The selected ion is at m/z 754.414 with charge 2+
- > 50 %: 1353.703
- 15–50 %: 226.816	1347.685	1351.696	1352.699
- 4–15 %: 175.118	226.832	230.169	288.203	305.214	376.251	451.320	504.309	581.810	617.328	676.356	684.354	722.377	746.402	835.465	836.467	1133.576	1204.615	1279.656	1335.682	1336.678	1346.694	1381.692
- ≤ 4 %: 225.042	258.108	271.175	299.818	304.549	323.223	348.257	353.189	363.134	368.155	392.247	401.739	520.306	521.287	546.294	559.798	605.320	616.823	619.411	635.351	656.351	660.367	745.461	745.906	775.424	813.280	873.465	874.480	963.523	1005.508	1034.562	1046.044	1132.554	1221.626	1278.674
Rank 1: (+304.21)-AQMSLQQELR
ID confidence: 0.90
Chemical formula: C57[13C]7H111N17[15N]2O20S; Calculated mass: 1506.8149 Da; Matched intensity: 16%; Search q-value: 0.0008
Fragment assignments:
175.118,y1
288.203,y2
376.251,b1
504.309,b2
635.351,b3
722.377,b4
835.465,b5
963.523,b6
271.175,y2-NH3
348.257,a1
745.906,p-NH3²⁺
305.214,whole tag
746.402,p-NH3²⁺ 13C

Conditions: Peptides were produced with trypsin as the protease. Measured on Orbitrap Fusion Lumos.